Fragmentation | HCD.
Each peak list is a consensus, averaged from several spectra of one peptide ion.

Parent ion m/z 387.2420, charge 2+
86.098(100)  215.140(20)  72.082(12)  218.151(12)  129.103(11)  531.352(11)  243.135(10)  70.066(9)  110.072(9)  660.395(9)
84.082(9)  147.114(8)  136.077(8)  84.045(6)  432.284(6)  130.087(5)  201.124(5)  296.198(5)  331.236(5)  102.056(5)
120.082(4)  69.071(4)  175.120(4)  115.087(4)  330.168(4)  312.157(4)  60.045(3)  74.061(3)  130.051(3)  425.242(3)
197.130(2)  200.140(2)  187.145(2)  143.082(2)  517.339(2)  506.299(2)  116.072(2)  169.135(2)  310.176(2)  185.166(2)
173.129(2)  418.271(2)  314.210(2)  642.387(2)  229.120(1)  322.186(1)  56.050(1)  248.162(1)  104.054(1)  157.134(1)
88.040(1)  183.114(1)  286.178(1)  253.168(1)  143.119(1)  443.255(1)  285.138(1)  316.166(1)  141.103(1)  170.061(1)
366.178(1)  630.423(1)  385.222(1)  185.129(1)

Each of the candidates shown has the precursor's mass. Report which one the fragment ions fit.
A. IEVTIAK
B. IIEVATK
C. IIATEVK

Choose A, IEVTIAK. The b and y ion matches total 8 for A, 4 for B and 2 for C.

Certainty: near certain
Identified fragments:
- V immonium, 72.082
- T immonium, 74.061
- E-H2O immonium, 84.045
- K-NH3 immonium, 84.082
- L/I immonium, 86.098
- E immonium, 102.056
- y1-H2O, 129.103
- y1-NH3, 130.087
- y1, 147.114
- internal-IA-CO, 157.134
- internal-IA, 185.129
- y2-H2O, 200.140
- y2-NH3, 201.124
- a2, 215.140
- y2, 218.151
- internal-EV, 229.120
- b2, 243.135
- internal-TIA, 286.178
- internal-EVT-H2O, 312.157
- a3, 314.210
- y6-NH3++, 322.186
- internal-EVT, 330.168
- y3, 331.236
- b4-H2O, 425.242
- y4, 432.284
- b4, 443.255
- y5, 531.352
- y6-H2O, 642.387
- y6, 660.395